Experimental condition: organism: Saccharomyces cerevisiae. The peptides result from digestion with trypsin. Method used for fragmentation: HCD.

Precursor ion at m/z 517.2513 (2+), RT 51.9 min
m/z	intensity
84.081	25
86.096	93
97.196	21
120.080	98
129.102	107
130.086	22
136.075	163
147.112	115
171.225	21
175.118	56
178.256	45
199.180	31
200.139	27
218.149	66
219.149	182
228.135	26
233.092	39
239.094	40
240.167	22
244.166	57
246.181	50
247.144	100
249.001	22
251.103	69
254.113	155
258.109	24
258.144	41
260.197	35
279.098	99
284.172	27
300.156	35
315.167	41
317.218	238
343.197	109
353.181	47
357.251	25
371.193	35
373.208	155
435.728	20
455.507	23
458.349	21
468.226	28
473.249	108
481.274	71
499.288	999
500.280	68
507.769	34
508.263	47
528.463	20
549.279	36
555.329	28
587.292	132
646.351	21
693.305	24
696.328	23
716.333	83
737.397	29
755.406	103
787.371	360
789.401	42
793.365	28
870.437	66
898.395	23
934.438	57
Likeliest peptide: YDAESIAHK 98%
PTMs: none
Calculated mass: 1032.4876 Da
Error: +0.4 ppm
Explained intensity: 19%
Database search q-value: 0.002
Order taken from the database: A3-E4, S5-A7
Explained peaks:
  84.081 immonium K-NH3
  86.096 immonium L/I
  129.102 y1-H2O
  130.086 y1-NH3
  136.075 immonium Y
  147.112 y1
  251.103 a2
  279.098 b2
  284.172 y2
  555.329 y5
  737.397 y7-H2O
  755.406 y7
  870.437 y8
Another precursor seems to contribute: VFAENPNSR, charge 2, m/z 517.26; its peaks: y1 175.118, b2 247.144, y4 473.249, y5 587.292, y6 716.333, y7 787.371, y8 934.438